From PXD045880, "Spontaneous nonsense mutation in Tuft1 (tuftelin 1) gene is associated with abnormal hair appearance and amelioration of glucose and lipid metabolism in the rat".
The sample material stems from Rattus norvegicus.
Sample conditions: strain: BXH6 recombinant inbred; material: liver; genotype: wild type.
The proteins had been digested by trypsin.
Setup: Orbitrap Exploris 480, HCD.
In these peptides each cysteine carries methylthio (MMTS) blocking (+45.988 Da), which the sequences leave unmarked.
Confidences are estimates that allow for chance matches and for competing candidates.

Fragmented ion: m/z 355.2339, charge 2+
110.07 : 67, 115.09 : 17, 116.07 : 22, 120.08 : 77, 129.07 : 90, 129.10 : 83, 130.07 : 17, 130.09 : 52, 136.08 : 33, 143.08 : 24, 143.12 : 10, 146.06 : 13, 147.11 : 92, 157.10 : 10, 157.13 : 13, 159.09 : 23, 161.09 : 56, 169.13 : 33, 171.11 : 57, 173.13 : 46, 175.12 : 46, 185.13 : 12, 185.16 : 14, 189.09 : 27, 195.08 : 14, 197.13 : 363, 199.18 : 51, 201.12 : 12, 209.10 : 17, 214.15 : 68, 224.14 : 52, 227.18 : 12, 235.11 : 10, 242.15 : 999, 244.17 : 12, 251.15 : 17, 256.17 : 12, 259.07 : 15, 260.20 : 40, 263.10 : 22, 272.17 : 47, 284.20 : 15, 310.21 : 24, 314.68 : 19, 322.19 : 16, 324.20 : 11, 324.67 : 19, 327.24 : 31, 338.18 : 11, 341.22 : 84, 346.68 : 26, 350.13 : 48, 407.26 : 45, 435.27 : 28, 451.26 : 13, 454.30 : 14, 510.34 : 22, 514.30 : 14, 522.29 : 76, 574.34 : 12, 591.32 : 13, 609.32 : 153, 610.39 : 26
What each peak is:
- a2, 129.10
- y1-NH3, 130.09
- y1, 147.11
- b2, 157.10
- y2, 244.17
- b3, 256.17
- y3-NH3, 324.20
- y3, 341.22
- y4, 454.30
- y6, 610.39
Suggested sequence: VGVIPPK, 0.90
Chemical formula: C34H60N8O8
Precursor error: -0.2 ppm
Matched intensity: 12%
Precursor neutral mass: 708.453 Da
Order not fixed by the main ion series: none